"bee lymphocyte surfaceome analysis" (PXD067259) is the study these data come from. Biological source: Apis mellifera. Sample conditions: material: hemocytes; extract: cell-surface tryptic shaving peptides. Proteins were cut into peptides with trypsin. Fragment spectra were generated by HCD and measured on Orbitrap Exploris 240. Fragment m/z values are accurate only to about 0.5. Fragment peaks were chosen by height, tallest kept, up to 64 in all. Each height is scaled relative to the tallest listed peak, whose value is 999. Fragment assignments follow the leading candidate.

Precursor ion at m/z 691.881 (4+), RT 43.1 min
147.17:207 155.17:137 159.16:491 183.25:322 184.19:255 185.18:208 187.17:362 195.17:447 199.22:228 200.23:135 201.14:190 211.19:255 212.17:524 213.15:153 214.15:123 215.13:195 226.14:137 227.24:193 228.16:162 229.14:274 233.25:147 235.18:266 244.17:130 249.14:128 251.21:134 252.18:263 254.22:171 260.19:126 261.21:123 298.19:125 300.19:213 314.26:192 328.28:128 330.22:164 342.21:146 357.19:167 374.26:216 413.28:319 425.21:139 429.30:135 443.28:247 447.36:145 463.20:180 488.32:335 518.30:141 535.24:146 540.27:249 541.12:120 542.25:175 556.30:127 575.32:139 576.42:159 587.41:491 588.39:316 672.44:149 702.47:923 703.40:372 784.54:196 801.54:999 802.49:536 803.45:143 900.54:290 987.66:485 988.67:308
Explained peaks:
* 147.17 = y1
* 260.19 = y2
* 374.26 = y3
* 488.32 = y4
* 587.41 = y5
* 702.47 = y6
* 801.54 = y7
* 900.54 = y8
* 987.66 = y9
* 212.17 = b2
* 195.17 = b2-NH3
* 251.21 = b3-H2O
* 252.18 = b3-NH3
* 518.30 = b6-H2O
* 703.40 = y6 M+1
* 802.49 = y7 M+1
* 988.67 = y9 M+1
Putative peptide: NPGPLGLHPQKPLVDDVSVVDVNNIK (prob. 0.90)
Modified residues: none | Elemental formula: C123H202N34O38 | Theoretical neutral mass: 2763.4919 Da | Share of listed intensity explained: 43% | Bond coverage: 10 of 25 | Protein: transketolase (550804, A0A7M7R943) | Protein positions: 282-307 | Taxon: Apis mellifera